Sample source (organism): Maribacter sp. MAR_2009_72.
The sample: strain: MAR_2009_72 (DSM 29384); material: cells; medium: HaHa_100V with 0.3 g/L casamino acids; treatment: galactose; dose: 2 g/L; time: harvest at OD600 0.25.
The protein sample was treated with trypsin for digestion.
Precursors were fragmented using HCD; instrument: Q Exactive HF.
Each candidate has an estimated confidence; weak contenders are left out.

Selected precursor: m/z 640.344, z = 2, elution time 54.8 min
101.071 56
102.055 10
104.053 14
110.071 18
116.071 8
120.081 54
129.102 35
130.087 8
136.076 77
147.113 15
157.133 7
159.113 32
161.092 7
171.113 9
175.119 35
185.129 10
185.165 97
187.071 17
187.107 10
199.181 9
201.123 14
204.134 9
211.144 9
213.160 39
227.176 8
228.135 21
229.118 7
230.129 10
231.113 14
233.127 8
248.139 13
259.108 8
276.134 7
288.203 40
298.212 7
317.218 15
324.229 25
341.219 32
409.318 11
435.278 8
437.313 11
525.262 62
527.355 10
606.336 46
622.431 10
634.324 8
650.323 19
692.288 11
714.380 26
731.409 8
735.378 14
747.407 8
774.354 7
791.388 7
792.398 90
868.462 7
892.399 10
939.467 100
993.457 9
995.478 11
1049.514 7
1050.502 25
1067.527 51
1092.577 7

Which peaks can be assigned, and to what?
175.119  y1 +R
288.203  y2 +L
606.336  y5 +GNF
735.378  y6 +E
792.398  y7 +G
939.467  y8 +F
1067.527  y9 +Q
213.160  b2 +IV
341.219  b3 +Q
1049.514  y9-H2O
1050.502  y9-NH3
525.262  y9-H2O 2+
185.165  a2
187.071  int(GE)
228.135  int(VQ)
248.139  int(QF-CO)
276.134  int(QF)
101.071  Imm-Q
102.055  Imm-E
120.081  Imm-F

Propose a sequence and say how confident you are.
IVQFGEGNFLR (confidence 0.99)

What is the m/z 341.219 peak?
The peak at m/z 341.219 comes from b3, that is, the first 3 residues (IVQ), charge 1+.